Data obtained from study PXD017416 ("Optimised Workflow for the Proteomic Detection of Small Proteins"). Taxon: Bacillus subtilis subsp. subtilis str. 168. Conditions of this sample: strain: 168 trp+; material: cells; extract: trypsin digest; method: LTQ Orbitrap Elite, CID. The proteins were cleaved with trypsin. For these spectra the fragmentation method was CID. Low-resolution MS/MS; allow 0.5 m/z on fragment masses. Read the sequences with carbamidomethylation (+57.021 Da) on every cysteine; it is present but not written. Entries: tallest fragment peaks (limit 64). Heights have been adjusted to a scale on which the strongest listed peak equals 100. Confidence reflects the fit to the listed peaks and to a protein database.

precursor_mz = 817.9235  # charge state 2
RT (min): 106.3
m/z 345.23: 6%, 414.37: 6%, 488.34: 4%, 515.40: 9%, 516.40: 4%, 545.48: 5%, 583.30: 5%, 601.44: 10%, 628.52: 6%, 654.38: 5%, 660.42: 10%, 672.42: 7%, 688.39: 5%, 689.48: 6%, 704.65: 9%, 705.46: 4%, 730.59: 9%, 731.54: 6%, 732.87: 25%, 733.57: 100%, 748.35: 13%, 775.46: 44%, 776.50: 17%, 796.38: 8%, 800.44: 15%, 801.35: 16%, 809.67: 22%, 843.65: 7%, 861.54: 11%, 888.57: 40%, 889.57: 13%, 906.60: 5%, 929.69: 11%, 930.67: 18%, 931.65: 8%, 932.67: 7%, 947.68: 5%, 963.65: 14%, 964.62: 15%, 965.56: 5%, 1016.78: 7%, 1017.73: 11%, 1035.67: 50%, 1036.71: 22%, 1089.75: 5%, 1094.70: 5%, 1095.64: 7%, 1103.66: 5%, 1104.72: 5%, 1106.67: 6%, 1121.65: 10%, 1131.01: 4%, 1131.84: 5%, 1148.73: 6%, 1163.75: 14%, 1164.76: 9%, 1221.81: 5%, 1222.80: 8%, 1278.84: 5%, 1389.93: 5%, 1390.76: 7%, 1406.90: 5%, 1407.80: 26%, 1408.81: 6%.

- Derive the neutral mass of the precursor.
  It is 1633.832 Da, since (m/z − 1.00728) × 2 gives that value.

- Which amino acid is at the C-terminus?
  Leucine or isoleucine (L/I).

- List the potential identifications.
  IDEFNSPGFITGKPL
Estimated confidence: near certain, 99%
Other candidates: -

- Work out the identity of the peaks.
  414.37: y4, 515.40: y5, 628.52: y6, 775.46: y7, 929.69: y9, 601.44: b5-H2O, 688.39: b6-H2O, 776.50: y7 13C

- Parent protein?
  Cryptic catabolic NAD-specific glutamate dehydrogenase GudB (gudB, P50735), residues 177 to 191.

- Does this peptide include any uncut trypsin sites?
  No site was missed.

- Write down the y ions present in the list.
  y4, y5, y6, y7 and y9.